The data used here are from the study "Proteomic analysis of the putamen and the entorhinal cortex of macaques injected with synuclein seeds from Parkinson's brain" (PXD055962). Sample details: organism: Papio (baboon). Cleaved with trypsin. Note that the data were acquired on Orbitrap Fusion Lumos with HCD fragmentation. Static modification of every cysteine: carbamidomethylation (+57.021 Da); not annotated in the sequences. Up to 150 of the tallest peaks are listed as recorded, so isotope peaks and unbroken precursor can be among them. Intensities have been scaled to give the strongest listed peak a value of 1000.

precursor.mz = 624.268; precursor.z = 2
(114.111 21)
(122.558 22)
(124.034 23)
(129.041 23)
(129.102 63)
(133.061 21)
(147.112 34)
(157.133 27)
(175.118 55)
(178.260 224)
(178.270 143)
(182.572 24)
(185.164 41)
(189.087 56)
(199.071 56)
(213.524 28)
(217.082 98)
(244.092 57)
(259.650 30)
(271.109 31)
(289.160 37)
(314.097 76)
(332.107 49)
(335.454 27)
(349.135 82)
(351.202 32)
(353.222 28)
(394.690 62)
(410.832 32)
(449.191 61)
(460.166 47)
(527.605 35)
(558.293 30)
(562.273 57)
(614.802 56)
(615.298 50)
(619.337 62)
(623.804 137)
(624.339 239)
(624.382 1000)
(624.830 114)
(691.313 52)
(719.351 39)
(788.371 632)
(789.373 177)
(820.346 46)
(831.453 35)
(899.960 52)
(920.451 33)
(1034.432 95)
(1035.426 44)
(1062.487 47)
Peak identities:
  175.118 y1
  289.160 y3
  449.191 y4
  562.273 y5
  691.313 y6
  788.371 y7
  394.690 y7(2+)
  217.082 b2
  332.107 b3
  460.166 b4
  199.071 b2-18
  314.097 b3-18
  189.087 a2
  244.092 int DQ
  789.373 y7 M+1
Proposed sequence: DTDQPEICGGR
Match confidence: almost certain
Runners-up: none in contention
Modifications: only the fixed ones | Chemical formula: C48H78N16O21S | Theoretical neutral mass: 1246.5248 Da | Intensity explained: 34% | Cleavages seen: 8 of 10 | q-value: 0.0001 | Protein: Ankyrin 2 (ANK2, A0A2I3MZ30) | Protein positions: 2773-2783 | Order not fixed by the main ion series: D1-T2